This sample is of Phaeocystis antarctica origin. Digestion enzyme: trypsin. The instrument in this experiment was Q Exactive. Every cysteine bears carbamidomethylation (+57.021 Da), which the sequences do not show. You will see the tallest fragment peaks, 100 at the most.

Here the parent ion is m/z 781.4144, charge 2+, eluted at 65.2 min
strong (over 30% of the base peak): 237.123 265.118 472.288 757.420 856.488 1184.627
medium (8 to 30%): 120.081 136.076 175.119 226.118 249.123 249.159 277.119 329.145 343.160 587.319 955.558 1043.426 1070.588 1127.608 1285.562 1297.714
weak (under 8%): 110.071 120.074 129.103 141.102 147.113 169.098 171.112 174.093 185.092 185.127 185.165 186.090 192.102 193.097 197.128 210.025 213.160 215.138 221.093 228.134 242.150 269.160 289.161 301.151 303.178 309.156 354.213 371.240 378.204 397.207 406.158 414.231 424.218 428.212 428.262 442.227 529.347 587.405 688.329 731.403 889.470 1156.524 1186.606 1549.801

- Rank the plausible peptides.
  1. TYIGGDVVGIDTPVR (99%)

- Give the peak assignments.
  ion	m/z
imm(Y)	136.076
IG internal	171.112
y1	175.119
PV internal	197.128
IGG internal	228.134
a2	237.123
b2	265.118
GGDV internal	329.145
IGGD internal	343.160
y3-NH3	354.213
y3	371.240
b3	378.204
y4	472.288
y5	587.319
b7-H2O	688.329
y7	757.420
y8	856.488
y9	955.558
y10	1070.588
y11	1127.608
y12	1184.627
y13	1297.714